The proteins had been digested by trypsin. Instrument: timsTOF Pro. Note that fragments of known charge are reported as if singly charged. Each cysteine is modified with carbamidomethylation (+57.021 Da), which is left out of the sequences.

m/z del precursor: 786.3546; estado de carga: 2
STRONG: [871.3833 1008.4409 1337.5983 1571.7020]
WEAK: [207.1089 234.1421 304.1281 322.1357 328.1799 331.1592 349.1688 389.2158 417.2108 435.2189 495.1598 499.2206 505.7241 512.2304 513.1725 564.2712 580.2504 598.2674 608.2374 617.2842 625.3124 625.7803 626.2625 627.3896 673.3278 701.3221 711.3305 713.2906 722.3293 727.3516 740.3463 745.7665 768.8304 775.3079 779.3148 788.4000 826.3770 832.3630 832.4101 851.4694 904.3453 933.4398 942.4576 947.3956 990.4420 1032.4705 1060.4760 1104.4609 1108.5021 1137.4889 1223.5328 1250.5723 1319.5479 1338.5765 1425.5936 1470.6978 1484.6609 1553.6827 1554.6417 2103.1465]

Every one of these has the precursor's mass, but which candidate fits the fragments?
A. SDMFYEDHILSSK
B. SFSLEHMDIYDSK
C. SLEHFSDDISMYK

B
Looking at matched b and y ions, we get 6 for A, 23 for B and 5 for C.

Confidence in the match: 99%
Annotated peaks: a2 207.1089, y2 234.1421, b3-H2O 304.1281, b3 322.1357, y3-H2O 331.1592, y3 349.1688, b4-H2O 417.2108, b4 435.2189, y4 512.2304, int(EHMD) 513.1725, b5 564.2712, y10-NH3++ 617.2842, y5 625.3124, y10++ 625.7803, a6 673.3278, b6 701.3221, b12++ 713.2906, y6-H2O 722.3293, y6 740.3463, b7 832.3630, y7 871.3833, b8 947.3956, y8-H2O 990.4420, y8 1008.4409, a9 1032.4705, b9 1060.4760, y9 1137.4889, b10 1223.5328, y10 1250.5723, y11 1337.5983, b11 1338.5765, b12 1425.5936, y12 1484.6609, precursor 1571.7020